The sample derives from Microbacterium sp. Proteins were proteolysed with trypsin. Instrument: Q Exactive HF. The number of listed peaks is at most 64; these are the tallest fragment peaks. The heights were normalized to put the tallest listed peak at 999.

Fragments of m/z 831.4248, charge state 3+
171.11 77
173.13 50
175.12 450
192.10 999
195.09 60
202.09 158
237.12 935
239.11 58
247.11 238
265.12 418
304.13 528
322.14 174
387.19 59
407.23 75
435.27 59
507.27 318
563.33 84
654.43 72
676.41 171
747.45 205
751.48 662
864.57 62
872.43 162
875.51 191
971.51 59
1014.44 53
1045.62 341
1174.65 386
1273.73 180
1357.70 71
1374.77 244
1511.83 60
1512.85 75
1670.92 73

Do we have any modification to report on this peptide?
None to report.

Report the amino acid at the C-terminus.
Arginine, i.e. R.

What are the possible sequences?
1. YTGLDMAAGTHTVEGLQALQFLR	confident

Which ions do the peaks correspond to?
int. GL 171.11
y1 175.12
a2 237.12
int. TH 239.11
b2-H2O 247.11
b2 265.12
b3-H2O 304.13
b3 322.14
int. TGLD 387.19
y3 435.27
y4 563.33
y5 676.41
y6 747.45
y7 875.51
y9 1045.62
y10 1174.65
y11 1273.73
y12 1374.77
y13 1511.83